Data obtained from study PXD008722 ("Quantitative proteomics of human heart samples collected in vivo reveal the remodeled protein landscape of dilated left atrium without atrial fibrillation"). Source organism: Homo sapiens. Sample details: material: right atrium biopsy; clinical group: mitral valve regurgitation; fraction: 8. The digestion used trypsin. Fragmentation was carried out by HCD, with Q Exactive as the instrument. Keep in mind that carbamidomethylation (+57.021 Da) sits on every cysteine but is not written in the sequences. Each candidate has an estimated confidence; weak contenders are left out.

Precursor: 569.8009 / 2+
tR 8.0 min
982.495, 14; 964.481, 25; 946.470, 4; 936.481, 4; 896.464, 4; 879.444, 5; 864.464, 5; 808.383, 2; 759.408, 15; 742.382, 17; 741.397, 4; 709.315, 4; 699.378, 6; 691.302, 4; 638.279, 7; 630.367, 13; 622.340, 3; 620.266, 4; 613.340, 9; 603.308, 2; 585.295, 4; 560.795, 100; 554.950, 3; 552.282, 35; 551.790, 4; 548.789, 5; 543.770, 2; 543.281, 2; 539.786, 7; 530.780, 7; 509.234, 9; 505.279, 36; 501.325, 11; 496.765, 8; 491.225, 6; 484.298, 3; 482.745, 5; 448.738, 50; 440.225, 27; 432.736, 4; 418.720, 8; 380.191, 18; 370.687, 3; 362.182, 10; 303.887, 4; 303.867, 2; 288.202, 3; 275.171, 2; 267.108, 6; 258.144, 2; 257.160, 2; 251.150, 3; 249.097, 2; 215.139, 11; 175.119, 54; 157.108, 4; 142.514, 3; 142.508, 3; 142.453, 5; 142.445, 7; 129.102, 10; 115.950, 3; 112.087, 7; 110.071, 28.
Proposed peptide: ELHEEAVRR
Chance of being right: 99%
Close rivals: none in contention
Chemical formula: C47H79N17O16 | Theoretical neutral mass: 1137.5891 Da | Precursor error: -1.6 ppm | Explained intensity: 76%
Annotation: H immonium (110.07), R-NH3 immonium (112.09), y1-H2O (157.11), y1 (175.12), a2 (215.14), int HE-H2O (249.10), int LH (251.15), int HE (267.11), b3-H2O (362.18), b3 (380.19), y7-NH3^2 (440.23), y7^2 (448.74), b8^2 (482.75), y4-NH3 (484.30), b4-H2O (491.23), y8-NH3^2 (496.77), y4 (501.33), y8^2 (505.28), b4 (509.23), p-H2O^2 (560.80), y5-NH3 (613.34), b5-H2O (620.27), y5 (630.37), b5 (638.28), b6-H2O (691.30), b6 (709.32), y6-H2O (741.40), y6-NH3 (742.38), y6 (759.41), b7 (808.38), y7-NH3 (879.44), y7 (896.46), b8-H2O (946.47), b8 (964.48)